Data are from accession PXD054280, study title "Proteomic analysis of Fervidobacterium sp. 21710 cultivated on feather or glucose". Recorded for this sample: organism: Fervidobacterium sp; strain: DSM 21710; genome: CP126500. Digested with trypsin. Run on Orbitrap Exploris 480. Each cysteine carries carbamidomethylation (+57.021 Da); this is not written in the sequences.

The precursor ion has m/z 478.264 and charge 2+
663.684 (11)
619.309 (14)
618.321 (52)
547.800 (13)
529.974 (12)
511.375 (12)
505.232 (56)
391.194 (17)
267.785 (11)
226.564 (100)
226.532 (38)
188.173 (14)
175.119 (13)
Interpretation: (-17.03)-QLILNSER, 0.99
Modified residues: cyclisation to pyroglutamate on the N-terminus | Molecular formula: C41H70N12O14 | Intensity explained: 38% | Bonds covered: 4 of 7 | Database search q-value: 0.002 | Source protein: Chaperone protein DnaK (dnaK, A0A172T159) | Observed mass: 954.513 Da | Order not fixed by the main ion series: Q1-I3, S6-E7
Peak annotations:
663.684 (11) [?]
619.309 (14) [?]
618.321 (52) [y5]
547.800 (13) [?]
529.974 (12) [?]
511.375 (12) [?]
505.232 (56) [y4]
391.194 (17) [y3]
267.785 (11) [?]
226.564 (100) [?]
226.532 (38) [?]
188.173 (14) [?]
175.119 (13) [y1]